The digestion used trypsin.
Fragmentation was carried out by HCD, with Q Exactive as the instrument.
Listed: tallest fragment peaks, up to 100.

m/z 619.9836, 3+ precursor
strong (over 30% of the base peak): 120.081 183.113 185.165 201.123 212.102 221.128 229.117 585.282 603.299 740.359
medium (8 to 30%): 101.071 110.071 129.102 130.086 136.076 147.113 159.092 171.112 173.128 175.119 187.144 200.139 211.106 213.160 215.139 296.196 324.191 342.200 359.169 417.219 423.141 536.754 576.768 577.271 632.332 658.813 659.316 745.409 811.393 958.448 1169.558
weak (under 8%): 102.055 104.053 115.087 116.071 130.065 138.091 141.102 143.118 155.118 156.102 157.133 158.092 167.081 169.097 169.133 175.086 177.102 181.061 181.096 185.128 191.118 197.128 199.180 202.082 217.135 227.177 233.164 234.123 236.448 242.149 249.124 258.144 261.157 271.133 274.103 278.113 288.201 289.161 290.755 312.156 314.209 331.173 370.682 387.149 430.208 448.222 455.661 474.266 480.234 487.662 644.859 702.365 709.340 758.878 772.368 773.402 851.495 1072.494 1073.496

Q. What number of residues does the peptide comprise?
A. 15 amino acid residues.

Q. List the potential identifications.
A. EVIVTFPNFAHWQNR - 99%

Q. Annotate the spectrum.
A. 175.119 -> y1, 289.161 -> y2, 417.219 -> y3, 603.299 -> y4, 740.359 -> y5, 370.682 -> y5++, 811.393 -> y6, 1072.494 -> y8, 536.754 -> y8++, 1169.558 -> y9, 585.282 -> y9++, 658.813 -> y10++, 709.340 -> y11++, 758.878 -> y12++, 229.117 -> b2, 342.200 -> b3, 158.092 -> y1-NH3, 576.768 -> y9-NH3++, 211.106 -> b2-H2O, 324.191 -> b3-H2O, 102.055 -> a1, 201.123 -> a2, 314.209 -> a3, 185.165 -> int(VI-CO), 212.102 -> int(PN), 213.160 -> int(VI), 221.128 -> int(TF-CO), 249.124 -> int(TF), 359.169 -> int(FPN), 430.208 -> int(PNFA), 101.071 -> Imm-Q, 110.071 -> Imm-H, 120.081 -> Imm-F, 159.092 -> Imm-W, 577.271 -> y9-NH3++ M+1, 659.316 -> y10++ M+1, 1073.496 -> y8 M+1

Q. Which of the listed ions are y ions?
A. y1, y2, y3, y4, y5, y6, y8, y9, y10, y11 and y12.

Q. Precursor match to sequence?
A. Calculation gives m/z 619.9847, hence an error of -1.7 ppm.